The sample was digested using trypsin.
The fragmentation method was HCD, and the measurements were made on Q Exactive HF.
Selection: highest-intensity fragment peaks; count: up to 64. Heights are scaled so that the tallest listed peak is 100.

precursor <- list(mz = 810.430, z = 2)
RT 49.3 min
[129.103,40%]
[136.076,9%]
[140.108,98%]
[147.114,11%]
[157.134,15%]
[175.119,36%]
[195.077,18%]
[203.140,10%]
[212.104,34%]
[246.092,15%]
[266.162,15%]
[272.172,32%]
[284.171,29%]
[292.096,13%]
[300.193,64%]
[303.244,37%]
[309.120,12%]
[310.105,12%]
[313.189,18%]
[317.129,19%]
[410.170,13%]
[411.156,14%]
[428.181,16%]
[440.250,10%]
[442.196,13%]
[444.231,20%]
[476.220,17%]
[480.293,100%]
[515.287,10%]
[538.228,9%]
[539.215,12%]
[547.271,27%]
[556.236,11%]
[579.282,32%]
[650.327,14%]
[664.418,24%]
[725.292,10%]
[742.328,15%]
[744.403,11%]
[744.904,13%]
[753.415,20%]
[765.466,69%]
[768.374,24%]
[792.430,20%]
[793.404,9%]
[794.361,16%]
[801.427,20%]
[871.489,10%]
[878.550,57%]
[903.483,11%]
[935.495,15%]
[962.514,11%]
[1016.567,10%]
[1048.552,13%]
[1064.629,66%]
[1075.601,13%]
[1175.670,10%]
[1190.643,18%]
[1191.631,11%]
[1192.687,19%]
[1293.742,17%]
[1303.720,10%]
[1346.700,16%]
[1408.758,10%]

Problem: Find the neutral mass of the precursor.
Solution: The value is 1618.845 Da, the product of (m/z − 1.00728) and 2.

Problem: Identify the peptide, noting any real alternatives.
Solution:
1) NPDTQWITK[+56.0262]PVHK [0.90]

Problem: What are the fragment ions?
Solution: 480.293: y4, 765.466: y6, 1064.629: y8, 878.550: y7, 129.103: y1-H2O, 212.104: b2, 284.171: y2, 664.418: y5, 801.427: parent-H2O 2+, 753.415: y12 2+, 1192.687: y9, 195.077: b2-NH3, 1293.742: y10, 428.181: b4, 742.328: b6, 266.162: y2-H2O, 411.156: b4-NH3, 410.170: b4-H2O, 442.196: int(PDTQ), 744.904: y12-NH3 2+, 309.120: b3-H2O, 539.215: b5-NH3, 310.105: b3-NH3, 744.403: y12-H2O 2+, 556.236: b5, 147.114: y1, 1175.670: y9-NH3, 1408.758: y11, 725.292: b6-NH3, 538.228: b5-H2O